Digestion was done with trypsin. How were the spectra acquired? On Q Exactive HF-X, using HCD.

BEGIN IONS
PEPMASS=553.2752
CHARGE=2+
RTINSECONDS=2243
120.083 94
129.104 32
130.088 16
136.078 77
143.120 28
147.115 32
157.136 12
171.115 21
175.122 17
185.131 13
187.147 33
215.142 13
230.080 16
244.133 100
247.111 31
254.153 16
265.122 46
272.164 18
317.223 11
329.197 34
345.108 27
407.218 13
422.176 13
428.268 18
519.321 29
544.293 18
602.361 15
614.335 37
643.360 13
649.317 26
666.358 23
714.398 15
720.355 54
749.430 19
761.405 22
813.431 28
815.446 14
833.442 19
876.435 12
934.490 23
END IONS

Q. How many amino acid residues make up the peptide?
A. Residues: 9.

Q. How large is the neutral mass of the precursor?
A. The expression (m/z − 1.00728) × 2 evaluates to 1104.536 Da.

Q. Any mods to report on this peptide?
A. Yes, record oxidation on M4.

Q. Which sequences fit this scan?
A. EYFM(ox)TTAVK
Confidence: 99%
Close rivals: -

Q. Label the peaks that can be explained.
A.
120.083,imm. F
129.104,y1-18
130.088,y1-17
136.078,imm. Y
147.115,y1
254.153,internal TAV-18
265.122,a2
272.164,internal TAV
317.223,y3
407.218,y7^2+
422.176,b3-18
519.321,y5
602.361,y6-64
666.358,y6
749.430,y7-64
813.431,y7

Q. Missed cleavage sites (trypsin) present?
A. Count: 0.

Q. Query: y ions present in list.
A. y1, y3, y5, y6 and y7.

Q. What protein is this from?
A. Fe-S cluster assembly protein SufD (sufD, A0A1D2LDN5, Brochothrix thermosphacta), residues 131 to 139.